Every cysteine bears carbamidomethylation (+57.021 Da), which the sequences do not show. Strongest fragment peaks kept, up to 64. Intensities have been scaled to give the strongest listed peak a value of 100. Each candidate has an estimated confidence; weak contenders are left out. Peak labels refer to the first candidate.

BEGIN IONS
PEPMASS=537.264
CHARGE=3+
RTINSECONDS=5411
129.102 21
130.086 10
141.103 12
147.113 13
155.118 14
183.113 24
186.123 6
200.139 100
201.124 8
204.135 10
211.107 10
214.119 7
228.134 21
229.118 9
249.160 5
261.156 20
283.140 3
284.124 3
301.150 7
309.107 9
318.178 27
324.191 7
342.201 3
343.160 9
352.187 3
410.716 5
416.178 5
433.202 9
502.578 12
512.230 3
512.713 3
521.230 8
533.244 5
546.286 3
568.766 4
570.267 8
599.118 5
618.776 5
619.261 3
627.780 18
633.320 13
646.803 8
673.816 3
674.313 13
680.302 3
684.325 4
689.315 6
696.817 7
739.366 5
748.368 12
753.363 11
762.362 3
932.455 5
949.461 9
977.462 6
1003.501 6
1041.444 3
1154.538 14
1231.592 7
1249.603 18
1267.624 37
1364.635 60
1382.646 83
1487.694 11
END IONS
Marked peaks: nothing assigned
Top candidate: unknown

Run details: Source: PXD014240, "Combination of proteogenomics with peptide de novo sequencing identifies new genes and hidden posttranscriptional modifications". Sample from Sordaria macrospora. Sample details: strain: R19027 (wild type); genotype: wild type; genome: PRJNA391581; material: mycelium; time: 7 days; medium: BMM liquid medium; method: trypsin digestion, pH 8. The peptides come from proteins digested with trypsin.